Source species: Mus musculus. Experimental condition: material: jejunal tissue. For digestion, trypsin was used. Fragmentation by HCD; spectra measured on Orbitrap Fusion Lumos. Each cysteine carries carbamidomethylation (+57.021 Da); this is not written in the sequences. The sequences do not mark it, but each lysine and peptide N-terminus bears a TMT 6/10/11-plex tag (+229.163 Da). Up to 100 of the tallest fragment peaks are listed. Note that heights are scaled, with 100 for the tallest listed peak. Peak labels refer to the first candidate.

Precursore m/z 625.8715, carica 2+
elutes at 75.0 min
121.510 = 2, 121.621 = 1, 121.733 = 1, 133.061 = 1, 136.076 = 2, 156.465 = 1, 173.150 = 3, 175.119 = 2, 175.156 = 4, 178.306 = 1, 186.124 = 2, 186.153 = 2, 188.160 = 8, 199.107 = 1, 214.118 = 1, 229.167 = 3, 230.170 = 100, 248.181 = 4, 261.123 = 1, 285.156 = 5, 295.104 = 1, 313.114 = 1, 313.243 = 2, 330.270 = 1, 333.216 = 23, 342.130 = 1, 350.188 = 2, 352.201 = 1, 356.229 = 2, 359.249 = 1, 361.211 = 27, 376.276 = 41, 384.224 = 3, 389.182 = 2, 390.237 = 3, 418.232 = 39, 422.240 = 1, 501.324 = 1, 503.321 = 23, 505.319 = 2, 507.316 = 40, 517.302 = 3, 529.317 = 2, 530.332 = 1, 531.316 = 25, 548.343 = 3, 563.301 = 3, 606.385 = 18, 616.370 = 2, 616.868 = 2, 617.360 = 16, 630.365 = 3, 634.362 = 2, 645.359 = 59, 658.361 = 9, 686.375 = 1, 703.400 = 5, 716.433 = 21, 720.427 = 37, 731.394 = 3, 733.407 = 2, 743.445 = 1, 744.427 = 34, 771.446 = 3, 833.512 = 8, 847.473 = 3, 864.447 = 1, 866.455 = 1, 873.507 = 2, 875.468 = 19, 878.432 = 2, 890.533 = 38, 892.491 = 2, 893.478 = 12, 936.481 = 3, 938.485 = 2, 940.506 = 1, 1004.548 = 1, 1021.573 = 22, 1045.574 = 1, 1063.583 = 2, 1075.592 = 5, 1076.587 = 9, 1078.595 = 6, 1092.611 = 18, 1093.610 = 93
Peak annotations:
| m/z | ion |
|---|---|
| 376.276 | y(1) +K |
| 507.316 | y(2) +M |
| 606.385 | y(3) +V |
| 720.427 | y(4) +N |
| 833.512 | y(5) +I |
| 890.533 | y(6) +G |
| 361.211 | b(1) +M |
| 418.232 | b(2) +G |
| 531.316 | b(3) +I |
| 645.359 | b(4) +N |
| 744.427 | b(5) +V |
| 875.468 | b(6) +M |
| 359.249 | y(1)-NH3 |
| 703.400 | y(4)-NH3 |
| 352.201 | y(4)-NH3++ |
| 873.507 | y(6)-NH3 |
| 333.216 | a(1) |
| 390.237 | a(2) |
| 503.321 | a(3) |
| 716.433 | a(5) |
| 847.473 | a(6) |
| 616.868 | precursor-H2O++ |
| 617.360 | precursor-NH3++ |
| 186.124 | internal NV-CO |
| 214.118 | internal NV |
| 285.156 | internal GIN |
| 384.224 | internal GINV |
| 230.170 | whole tag |
What it could be:
  MGINVMK (0.99)
Mods: only the fixed ones | Molecular formula: C49[13C]8H101N11[15N]2O13S2 | Theoretical neutral mass: 1249.7292 Da | Precursor mass error: -0.6 ppm | Intensity explained: 68% | Bond coverage: 6 of 6 | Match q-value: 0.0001 | Precursor neutral mass: 1249.728 Da | Stretches of unproven order: none
Probable co-eluting peptide: EGLELPEDEEEK, 3+, precursor 625.66. Ions: y(2) 505.319, b(3) 529.317, y(3) 634.362, b(4) 658.361, b(5) 771.446, y(5) 878.432